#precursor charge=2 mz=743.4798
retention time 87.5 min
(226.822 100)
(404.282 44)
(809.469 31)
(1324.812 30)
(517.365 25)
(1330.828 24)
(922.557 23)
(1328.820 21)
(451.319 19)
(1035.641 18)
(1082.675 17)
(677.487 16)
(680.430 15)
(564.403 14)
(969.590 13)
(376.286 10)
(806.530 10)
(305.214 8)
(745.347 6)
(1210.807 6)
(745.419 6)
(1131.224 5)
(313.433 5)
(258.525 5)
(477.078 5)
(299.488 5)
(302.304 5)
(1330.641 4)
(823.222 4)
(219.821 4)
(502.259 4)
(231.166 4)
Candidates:
  [TMTpro]-VLYEILK[TMTpro] (firm)
Mods: a TMTpro tag on the N-terminus and a TMTpro tag on K7
Molecular formula: C59[13C]14H122N10[15N]4O17
Precursor mass error: -0.9 ppm
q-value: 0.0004
Source protein: Putative helicase/SNF2 family domain protein (Bd1666, Q6MMG5)
Measured neutral mass: 1484.945 Da
Residues whose order the peaks leave open: none
Annotated peaks: 404.282 -> b1 | 809.469 -> b4 | 517.365 -> b2 | 922.557 -> b5 | 451.319 -> y1 | 1035.641 -> b6 | 1082.675 -> y6 | 677.487 -> y3 | 680.430 -> b3 | 564.403 -> y2 | 969.590 -> y5 | 376.286 -> a1 | 806.530 -> y4 | 305.214 -> intact tag

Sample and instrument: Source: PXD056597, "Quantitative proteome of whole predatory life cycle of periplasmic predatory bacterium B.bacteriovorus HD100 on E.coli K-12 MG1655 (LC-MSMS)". Sample: Bdellovibrio bacteriovorus HD100. Sample details: strain: HD100 and K-12 MG1655; material: cell pellet; genotype: wild type; medium: Ca/HEPES buffer. Proteolytic enzyme: trypsin. These spectra were measured on Orbitrap Fusion Lumos.